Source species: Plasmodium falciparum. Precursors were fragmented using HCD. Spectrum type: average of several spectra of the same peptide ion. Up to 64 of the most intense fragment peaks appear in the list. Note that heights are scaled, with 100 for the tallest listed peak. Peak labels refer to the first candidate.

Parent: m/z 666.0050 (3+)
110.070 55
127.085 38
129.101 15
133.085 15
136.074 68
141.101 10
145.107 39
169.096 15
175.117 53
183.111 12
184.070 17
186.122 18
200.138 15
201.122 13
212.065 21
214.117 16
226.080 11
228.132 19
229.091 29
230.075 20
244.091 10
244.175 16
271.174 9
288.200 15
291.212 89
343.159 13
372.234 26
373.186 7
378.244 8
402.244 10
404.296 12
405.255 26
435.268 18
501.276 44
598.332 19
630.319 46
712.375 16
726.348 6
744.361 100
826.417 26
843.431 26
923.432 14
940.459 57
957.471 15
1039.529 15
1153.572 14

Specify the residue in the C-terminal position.
Arginine (R)

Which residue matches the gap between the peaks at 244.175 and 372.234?
The spacing of 128.059 matches glutamine (Q), whose residue mass is 128.059.

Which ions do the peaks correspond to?
y1 +R (175.117), y2 +L (288.200), y3 +F (435.268), y4 +Y (598.332), y5 +N (712.375), y6 +N (826.417), y7 +N (940.459), y8 +V (1039.529), y9 +N (1153.572), b1 +[+144.1021]-V (244.175), b2 +Q (372.234), b3 +E (501.276), b4 +E (630.319), b5 +N (744.361), b6 +V (843.431), b7 +N (957.471), y2-NH3 (271.174), y7-NH3 (923.432), b5-H2O (726.348), NV-CO internal (186.122), NV internal (214.117), EN-H2O internal (226.080), NN internal (229.091), EN internal (244.091), ENV internal (343.159), imm. Y (136.074), intact tag (145.107)

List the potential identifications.
[+144.1021]-VQEENVNVNNNYFLR, confident

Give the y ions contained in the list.
y1, y2, y3, y4, y5, y6, y7, y8 and y9.

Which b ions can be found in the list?
b1, b2, b3, b4, b5, b6 and b7.